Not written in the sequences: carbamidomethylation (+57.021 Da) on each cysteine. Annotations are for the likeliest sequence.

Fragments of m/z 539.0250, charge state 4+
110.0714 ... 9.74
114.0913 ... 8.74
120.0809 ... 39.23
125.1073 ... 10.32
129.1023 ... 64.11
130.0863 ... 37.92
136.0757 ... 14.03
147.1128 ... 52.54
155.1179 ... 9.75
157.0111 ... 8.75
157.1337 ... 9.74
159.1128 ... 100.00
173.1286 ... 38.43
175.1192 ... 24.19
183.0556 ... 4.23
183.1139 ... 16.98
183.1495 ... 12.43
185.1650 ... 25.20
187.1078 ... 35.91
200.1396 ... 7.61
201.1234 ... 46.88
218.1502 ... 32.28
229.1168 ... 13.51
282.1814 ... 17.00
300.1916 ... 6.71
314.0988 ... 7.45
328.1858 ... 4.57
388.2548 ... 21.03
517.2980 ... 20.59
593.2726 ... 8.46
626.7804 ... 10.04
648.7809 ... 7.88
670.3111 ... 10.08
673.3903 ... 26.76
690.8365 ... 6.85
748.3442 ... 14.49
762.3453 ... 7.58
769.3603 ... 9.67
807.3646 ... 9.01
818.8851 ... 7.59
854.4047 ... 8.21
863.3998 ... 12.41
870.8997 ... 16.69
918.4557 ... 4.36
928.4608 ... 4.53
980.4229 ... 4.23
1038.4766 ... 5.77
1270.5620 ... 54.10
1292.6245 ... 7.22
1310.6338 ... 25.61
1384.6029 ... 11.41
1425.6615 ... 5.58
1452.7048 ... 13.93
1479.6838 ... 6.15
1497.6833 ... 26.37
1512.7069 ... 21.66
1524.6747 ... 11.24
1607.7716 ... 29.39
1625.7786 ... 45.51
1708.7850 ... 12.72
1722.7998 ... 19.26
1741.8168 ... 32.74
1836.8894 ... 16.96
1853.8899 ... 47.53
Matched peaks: 147.1128 = y1 +K, 218.1502 = y2 +A, 388.2548 = y4 +GL, 517.2980 = y5 +E, 673.3903 = y7 +GV, 1425.6615 = y14, 1512.7069 = y15 +S, 1625.7786 = y16 +L, 870.8997 = y17²⁺ +D, 1853.8899 = y18 +L, 201.1234 = b2 +LS, 300.1916 = b3 +V, 1270.5620 = b12, 129.1023 = y1-H2O, 130.0863 = y1-NH3, 200.1396 = y2-H2O, 748.3442 = y15-NH3²⁺, 1607.7716 = y16-H2O, 1722.7998 = y17-H2O, 1836.8894 = y18-NH3, 918.4557 = y18-H2O²⁺, 183.1139 = b2-H2O, 282.1814 = b3-H2O, 173.1286 = a2, 159.1128 = int. SV-CO, 187.1078 = int. SV, 229.1168 = int. LD, 328.1858 = int. VLD, 120.0809 = Imm-F
Peptide matches:
1. LSVLDLSDNAFGPIGVEGLAK plus a calcium ion in place of two protons (+37.947 Da), site not determined (0.90)

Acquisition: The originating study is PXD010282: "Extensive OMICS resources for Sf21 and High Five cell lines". The study's record names Spodoptera frugiperda and Trichoplusia ni. Experimental condition: strain: Sf21; material: cells; extract: tryptic peptides, high pH reversed-phase prefractionated; method: MaxQuant Andromeda peak list, HCD FTMS. Protein cleavage by trypsin. Note that fragments of known charge are reported as if singly charged.